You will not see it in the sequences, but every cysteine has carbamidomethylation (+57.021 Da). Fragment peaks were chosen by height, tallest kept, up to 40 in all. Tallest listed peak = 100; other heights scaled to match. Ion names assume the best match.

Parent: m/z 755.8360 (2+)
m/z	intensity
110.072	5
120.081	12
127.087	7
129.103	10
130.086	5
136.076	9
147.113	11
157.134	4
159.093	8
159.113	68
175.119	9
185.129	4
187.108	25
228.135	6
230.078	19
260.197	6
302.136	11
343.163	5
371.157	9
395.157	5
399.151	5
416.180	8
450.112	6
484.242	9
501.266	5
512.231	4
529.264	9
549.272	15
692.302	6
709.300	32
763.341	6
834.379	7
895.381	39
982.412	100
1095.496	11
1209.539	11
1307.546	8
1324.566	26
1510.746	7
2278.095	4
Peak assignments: 147.113: y1, 260.197: y2, 549.272: y4, 709.300: y5, 895.381: y6, 982.412: y7, 1095.496: y8, 1209.539: y9, 1324.566: y10, 187.108: b2, 302.136: b3, 416.180: b4, 529.264: b5, 129.103: y1-H2O, 130.086: y1-NH3, 1307.546: y10-NH3, 399.151: b4-NH3, 512.231: b5-NH3, 159.113: a2, 501.266: a5, 228.135: int. NL, 230.078: int. DN, 343.163: int. DNL, 450.112: int. CCE, 159.093: immonium W
Top hit: SVDNLSWCCELK (prob. 0.99)
Monoisotopic mass: 1509.6592 Da | Intensity explained: 82% | Bond coverage: 9 of 11 | Taxon: Enterobacter cloacae

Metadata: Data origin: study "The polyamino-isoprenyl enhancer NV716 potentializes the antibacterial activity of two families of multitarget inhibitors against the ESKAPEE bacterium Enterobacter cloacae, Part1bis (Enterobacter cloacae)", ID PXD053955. Biological source: Enterobacter cloacae. Enzyme: trypsin. Instrument used: Q Exactive Plus. Fragments with a clear isotope pattern were recalculated as singly charged ions.